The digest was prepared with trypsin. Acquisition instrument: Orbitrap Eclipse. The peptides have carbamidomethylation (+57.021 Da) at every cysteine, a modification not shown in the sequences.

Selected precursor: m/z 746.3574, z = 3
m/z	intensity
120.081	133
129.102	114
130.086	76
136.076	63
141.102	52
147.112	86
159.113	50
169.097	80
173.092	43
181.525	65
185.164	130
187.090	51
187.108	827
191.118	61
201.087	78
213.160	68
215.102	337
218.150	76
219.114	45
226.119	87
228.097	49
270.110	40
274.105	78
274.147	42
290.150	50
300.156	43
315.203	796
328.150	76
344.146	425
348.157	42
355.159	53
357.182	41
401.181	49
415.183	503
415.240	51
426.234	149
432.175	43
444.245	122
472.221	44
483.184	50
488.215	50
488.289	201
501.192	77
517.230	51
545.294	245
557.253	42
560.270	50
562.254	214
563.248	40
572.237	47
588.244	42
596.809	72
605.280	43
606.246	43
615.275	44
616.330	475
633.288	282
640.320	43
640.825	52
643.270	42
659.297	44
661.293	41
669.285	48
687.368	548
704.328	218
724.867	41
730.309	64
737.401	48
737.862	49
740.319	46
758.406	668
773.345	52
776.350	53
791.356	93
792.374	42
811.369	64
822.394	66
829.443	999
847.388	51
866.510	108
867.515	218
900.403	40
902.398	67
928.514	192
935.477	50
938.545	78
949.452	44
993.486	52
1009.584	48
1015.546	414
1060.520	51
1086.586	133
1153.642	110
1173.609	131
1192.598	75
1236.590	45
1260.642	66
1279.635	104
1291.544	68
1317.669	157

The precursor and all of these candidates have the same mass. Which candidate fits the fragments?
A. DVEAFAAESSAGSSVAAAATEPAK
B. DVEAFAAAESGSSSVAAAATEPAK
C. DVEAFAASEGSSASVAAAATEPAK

DVEAFAASEGSSASVAAAATEPAK, option C. Match counts for b and y ions: 18 for A, 17 for B and 22 for C.

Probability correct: 99%
Assigned peaks: 829.443: y9, 187.108: a2, 315.203: y3, 758.406: y8, 687.368: y7, 415.183: b4, 616.330: y6, 344.146: b3, 1015.546: y11, 215.102: b2, 633.288: b6, 545.294: y5, 704.328: b7, 562.254: b5, 928.514: y10, 1317.669: y15, 426.234: y4-H2O, 120.081: Imm-F, 1086.586: y12, 1173.609: y13, 444.245: y4, 129.102: y1-H2O, 791.356: b8, 147.112: y1, 169.097: internal PA, 274.105: internal SEG, 201.087: internal EA, 328.150: internal TEP, 130.086: y1-NH3, 218.150: y2, 1291.544: b14-H2O, 902.398: b9-H2O, 1260.642: y14, 191.118: internal AF-CO, 773.345: b8-H2O, 141.102: internal PA-CO, 290.150: internal AFA, 219.114: internal AF, 615.275: b6-H2O, 173.092: internal AT, 300.156: y6-NH3^2+, 348.157: internal EAF